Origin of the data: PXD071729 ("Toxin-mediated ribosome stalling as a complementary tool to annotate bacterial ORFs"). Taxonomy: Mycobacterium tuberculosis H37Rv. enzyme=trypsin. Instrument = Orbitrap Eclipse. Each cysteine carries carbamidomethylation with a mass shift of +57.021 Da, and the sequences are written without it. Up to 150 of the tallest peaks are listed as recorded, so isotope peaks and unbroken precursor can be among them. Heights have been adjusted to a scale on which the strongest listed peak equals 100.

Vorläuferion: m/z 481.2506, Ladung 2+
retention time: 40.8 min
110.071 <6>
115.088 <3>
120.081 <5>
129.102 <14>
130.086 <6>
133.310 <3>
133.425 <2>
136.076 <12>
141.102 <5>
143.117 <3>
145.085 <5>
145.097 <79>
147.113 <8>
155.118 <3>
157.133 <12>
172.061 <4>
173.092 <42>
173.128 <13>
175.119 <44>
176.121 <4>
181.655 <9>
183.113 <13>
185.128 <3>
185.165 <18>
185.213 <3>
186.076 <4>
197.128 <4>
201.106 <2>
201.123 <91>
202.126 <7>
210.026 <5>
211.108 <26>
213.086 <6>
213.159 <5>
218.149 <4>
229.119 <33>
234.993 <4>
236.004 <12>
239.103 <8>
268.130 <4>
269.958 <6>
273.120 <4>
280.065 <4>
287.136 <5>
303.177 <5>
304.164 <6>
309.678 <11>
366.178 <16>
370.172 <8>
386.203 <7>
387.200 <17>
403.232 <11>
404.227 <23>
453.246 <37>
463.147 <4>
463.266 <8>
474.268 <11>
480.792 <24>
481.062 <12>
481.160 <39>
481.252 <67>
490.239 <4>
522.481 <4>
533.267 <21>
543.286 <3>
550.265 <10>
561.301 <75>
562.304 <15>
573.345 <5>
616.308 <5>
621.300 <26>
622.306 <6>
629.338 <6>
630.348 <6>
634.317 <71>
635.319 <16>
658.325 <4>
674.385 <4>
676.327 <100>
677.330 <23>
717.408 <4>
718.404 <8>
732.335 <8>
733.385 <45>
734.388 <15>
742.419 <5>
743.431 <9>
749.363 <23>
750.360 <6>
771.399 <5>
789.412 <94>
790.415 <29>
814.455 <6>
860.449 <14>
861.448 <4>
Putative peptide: TALDSAVER
Probability: 99%
Formula: C39H68N12O16
Monoisotopic mass: 960.4876 Da
Error: -1.0 ppm
Intensity explained: 41%
Bonds covered: 8 of 8
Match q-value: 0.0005
Organism: Mycobacterium tuberculosis
Neutral mass: 960.487 Da
Residues whose order the peaks leave open: none
Annotation: 175.119 [y1] | 304.164 [y2] | 403.232 [y3] | 474.268 [y4] | 561.301 [y5] | 676.327 [y6] | 789.412 [y7] | 860.449 [y8] | 173.092 [b2] | 287.136 [y2-NH3] | 386.203 [y3-NH3] | 543.286 [y5-H2O] | 771.399 [y7-H2O] | 145.097 [a2] | 481.252 [precursor^2+] | 176.121 [y1 isotope] | 562.304 [y5 isotope] | 677.330 [y6 isotope] | 790.415 [y7 isotope] | 861.448 [y8 isotope]